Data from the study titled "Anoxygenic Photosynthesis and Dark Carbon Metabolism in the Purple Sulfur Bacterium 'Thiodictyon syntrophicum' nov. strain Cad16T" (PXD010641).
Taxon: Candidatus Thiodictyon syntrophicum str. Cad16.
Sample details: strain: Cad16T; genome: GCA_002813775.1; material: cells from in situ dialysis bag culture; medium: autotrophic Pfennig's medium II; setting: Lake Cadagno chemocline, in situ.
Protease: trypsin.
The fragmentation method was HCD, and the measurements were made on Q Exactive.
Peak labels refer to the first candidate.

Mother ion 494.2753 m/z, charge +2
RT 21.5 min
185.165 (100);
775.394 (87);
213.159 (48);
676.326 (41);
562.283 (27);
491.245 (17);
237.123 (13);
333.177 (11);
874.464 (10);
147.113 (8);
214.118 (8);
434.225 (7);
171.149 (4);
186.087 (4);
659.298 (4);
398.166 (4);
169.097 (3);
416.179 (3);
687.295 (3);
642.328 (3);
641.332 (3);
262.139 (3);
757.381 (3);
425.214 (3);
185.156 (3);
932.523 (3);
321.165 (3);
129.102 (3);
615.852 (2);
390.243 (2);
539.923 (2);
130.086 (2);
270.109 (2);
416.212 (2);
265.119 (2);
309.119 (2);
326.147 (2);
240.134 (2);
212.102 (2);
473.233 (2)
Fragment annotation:
129.102	y1-H2O+
130.086	y1-NH3+
147.113	y1+
185.165	a2+
186.087	NA internal
213.159	b2+
214.118	VN internal
237.123	y5-H2O++
262.139	y2+
333.177	y3+
416.212	y4-H2O+
434.225	y4+
473.233	y5-H2O+
491.245	y5+
562.283	y6+
659.298	y7-NH3+
676.326	y7+
757.381	y8-H2O+
775.394	y8+
874.464	y9+
First choice: LVVNAGTADK
Confidence: 99%
Other possibilities: none
PTMs: none | Chemical formula: C42H74N12O15 | Precursor mass error: -3.7 ppm | Intensity explained: 88% | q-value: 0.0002 | From protein: Aminomethyltransferase (gcvT, A0A2K8UCY2)